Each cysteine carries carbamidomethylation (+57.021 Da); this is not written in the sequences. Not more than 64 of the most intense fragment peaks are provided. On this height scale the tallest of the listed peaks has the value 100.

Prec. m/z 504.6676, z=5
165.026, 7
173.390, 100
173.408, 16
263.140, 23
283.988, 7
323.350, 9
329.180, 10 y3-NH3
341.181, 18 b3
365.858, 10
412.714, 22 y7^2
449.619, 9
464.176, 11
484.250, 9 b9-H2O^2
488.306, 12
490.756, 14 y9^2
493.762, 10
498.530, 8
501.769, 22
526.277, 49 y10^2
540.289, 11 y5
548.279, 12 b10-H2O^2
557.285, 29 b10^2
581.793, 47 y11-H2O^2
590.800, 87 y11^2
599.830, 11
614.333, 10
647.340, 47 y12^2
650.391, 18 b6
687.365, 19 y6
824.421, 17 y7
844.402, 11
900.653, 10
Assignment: PDKPLVTM[+15.9949]SQLLEAGVHFGHQAK
Confidence: 0.90
Not ruled out: nothing close
Modifications: oxidation on M8 | Theoretical neutral mass: 2518.3002 Da | Precursor mass error: +0.6 ppm | Share of listed intensity explained: 59% | Cleavages seen: 10 of 22 | Neutral mass: 2518.302 Da | Order not shown by the fragments: P1-K3, P4-V6, T7-Q10, G15-V16, G19-K23

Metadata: The sample was prepared from Ferrimicrobium acidiphilum DSM 19497. Sample details: run type: fraction series; strain: DSM 19497; material: cells; fraction: basic reverse phase fraction 04. The protease here was trypsin. Recorded with HCD fragmentation (instrument: Orbitrap Fusion).